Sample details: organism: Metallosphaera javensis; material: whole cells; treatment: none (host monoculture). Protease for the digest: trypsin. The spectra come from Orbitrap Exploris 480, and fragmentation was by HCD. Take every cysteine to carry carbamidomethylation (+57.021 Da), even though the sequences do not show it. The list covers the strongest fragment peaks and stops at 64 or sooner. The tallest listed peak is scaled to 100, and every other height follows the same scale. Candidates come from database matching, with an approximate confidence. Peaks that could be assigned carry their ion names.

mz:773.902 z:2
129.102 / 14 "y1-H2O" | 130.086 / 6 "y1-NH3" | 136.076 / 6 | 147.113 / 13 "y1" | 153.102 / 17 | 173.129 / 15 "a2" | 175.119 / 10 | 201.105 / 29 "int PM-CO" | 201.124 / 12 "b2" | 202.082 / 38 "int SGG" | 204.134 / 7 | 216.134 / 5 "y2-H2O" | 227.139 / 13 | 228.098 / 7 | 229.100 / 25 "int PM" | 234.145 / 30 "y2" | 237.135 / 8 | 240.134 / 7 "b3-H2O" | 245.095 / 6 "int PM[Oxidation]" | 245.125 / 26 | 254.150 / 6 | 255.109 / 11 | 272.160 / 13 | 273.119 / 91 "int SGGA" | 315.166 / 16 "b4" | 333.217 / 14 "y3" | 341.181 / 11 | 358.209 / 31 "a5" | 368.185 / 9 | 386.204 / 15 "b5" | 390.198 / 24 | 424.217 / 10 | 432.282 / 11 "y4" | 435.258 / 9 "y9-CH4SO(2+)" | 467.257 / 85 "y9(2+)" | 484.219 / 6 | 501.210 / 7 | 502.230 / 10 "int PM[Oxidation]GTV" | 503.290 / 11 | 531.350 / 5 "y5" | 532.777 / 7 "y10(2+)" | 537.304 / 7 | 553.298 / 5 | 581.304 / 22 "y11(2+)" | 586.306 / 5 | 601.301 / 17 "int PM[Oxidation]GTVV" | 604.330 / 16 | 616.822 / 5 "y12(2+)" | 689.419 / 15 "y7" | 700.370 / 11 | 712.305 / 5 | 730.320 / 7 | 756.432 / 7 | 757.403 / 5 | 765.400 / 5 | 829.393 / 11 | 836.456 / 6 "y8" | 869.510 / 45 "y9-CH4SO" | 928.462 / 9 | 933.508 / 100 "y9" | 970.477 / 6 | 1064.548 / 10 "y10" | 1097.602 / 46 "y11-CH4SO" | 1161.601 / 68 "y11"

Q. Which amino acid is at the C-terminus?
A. The residue is lysine (K).

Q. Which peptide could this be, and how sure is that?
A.
#1 ISGGAPMPM[Oxidation]GTVVVSK, probability 99%